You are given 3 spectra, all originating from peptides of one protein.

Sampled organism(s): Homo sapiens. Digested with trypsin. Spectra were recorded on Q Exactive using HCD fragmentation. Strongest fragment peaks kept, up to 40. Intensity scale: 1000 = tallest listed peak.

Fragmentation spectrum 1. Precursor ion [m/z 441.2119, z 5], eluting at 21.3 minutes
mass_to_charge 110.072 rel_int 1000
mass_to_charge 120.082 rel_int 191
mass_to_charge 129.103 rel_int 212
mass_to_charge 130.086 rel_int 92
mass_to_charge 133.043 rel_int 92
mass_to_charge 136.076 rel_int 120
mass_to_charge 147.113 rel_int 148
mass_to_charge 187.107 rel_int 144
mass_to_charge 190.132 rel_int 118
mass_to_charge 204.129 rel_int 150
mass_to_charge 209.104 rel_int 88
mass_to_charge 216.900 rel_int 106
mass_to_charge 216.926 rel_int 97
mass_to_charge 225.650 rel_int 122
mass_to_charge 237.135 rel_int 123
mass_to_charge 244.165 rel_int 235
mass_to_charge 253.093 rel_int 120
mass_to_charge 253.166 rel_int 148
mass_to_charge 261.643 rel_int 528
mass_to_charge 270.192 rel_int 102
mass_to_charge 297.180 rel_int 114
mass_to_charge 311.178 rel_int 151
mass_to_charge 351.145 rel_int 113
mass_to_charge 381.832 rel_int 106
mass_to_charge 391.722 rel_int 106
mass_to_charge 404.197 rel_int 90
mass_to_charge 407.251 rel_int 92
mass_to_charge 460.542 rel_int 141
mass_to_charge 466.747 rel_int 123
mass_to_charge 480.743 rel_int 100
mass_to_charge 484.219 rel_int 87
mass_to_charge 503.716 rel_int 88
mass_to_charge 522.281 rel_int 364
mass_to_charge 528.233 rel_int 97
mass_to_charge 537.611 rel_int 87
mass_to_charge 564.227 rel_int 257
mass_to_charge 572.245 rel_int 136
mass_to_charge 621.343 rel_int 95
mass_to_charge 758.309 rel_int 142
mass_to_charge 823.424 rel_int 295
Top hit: LRHDVMAHVHTFGHC[+57.0215]C[+57.0215]PK
Certainty: 0.99
Peak assignments: 110.072: imm. H, 120.082: imm. F, 129.103: y1-H2O, 130.086: y1-NH3, 133.043: imm. C(cam), 147.113: y1, 204.129: b3 2+, 209.104: internal AH, 237.135: internal HV, 244.165: y2, 253.093: internal HD, 253.166: b2-NH3, 261.643: b4 2+, 270.192: b2, 311.178: b5 2+, 351.145: y5 2+, 381.832: y9 3+, 404.197: y3, 407.251: b3, 460.542: y11 3+, 480.743: b8 2+, 484.219: y12 3+, 503.716: y8 2+, 522.281: b4, 564.227: y4, 572.245: y9 2+, 621.343: b5, 758.309: y6, 823.424: b7

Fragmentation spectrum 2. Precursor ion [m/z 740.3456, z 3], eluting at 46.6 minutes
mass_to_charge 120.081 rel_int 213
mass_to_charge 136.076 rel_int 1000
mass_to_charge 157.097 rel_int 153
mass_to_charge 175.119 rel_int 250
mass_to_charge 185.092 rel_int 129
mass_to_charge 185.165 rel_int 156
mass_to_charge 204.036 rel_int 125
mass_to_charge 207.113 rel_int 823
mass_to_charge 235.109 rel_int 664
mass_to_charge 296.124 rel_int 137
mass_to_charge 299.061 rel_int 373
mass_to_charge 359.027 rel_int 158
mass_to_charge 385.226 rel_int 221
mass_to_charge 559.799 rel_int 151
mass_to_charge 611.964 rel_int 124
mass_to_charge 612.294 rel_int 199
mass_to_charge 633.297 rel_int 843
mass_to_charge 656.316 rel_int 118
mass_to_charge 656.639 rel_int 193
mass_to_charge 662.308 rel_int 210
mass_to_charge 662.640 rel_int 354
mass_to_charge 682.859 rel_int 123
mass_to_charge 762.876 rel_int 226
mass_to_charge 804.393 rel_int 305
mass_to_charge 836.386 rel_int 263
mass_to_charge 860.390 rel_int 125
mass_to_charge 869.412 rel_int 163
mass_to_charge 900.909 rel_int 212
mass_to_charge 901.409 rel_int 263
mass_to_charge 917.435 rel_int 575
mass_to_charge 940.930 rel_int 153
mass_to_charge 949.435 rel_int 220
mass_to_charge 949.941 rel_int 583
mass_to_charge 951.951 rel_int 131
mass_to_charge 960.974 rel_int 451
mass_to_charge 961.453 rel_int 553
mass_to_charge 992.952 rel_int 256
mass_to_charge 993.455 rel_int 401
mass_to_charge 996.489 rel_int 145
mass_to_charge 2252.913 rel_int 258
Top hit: YASPEM[+15.9949]C[+57.0215]FVFSDRYKFR
Certainty: 0.99
Peak assignments: 120.081: imm. F, 136.076: imm. Y, 175.119: y1, 207.113: a2, 235.109: b2, 385.226: y5 2+, 559.799: y8 2+, 633.297: y14 3+, 662.308: y15 3+, 662.640: y15 3+ M+1, 682.859: y10 2+, 762.876: y11 2+, 804.393: y12-CH4SO 2+, 836.386: y12 2+, 900.909: y13 2+, 901.409: y13 2+ M+1, 940.930: y14-NH3 2+, 949.435: b15 2+, 992.952: y15 2+, 993.455: y15 2+ M+1

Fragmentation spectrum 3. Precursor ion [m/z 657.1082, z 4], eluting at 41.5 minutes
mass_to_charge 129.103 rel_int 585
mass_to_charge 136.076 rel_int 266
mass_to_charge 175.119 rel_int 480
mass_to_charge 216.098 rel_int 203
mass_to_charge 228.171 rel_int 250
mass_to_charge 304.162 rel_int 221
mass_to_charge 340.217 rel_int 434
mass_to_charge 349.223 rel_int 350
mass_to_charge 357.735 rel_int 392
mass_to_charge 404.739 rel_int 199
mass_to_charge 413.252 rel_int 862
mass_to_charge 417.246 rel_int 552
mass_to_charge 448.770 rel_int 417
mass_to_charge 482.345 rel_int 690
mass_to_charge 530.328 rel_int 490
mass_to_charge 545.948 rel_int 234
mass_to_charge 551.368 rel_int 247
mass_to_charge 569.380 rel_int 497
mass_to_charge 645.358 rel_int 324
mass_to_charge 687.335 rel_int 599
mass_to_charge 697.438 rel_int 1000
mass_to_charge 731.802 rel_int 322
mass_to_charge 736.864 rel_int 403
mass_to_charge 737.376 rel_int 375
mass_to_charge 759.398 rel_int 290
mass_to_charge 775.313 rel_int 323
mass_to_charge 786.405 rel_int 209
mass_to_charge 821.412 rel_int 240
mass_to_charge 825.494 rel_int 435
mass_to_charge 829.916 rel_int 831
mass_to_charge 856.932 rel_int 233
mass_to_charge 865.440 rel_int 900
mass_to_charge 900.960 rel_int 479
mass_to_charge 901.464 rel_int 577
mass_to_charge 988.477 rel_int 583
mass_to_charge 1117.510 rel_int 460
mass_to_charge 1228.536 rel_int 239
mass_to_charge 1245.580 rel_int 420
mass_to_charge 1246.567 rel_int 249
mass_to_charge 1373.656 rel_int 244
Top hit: IRVLSQQAASVVKQEGGDNDLIER
Certainty: 0.99
Peak assignments: 175.119: y1, 216.098: internal SQ, 228.171: internal VK, 304.162: y2, 340.217: b6-H2O 2+, 349.223: b6 2+, 404.739: b7-NH3 2+, 413.252: b7 2+, 417.246: y3, 448.770: b8 2+, 482.345: b4, 530.328: y4, 551.368: b5-H2O, 569.380: b5, 645.358: y5, 687.335: y12 2+, 697.438: b6, 736.864: y13 2+, 759.398: y6, 786.405: y14 2+, 821.412: y15-NH3 2+, 825.494: b7, 829.916: y15 2+, 856.932: y16-NH3 2+, 865.440: y16 2+, 900.960: y17 2+, 901.464: y17 2+ M+1, 988.477: y9, 1117.510: y10, 1228.536: y11-NH3, 1245.580: y11, 1373.656: y12

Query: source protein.
Adenylosuccinate lyase (ADSL, P30566).

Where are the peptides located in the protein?
YASPEMCFVFSDRYKFR (21-37), LRHDVMAHVHTFGHCCPK (84-101), IRVLSQQAASVVKQEGGDNDLIER (403-426).

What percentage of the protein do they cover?
Residues covered: 59; residues in the protein: 484; coverage: 12%.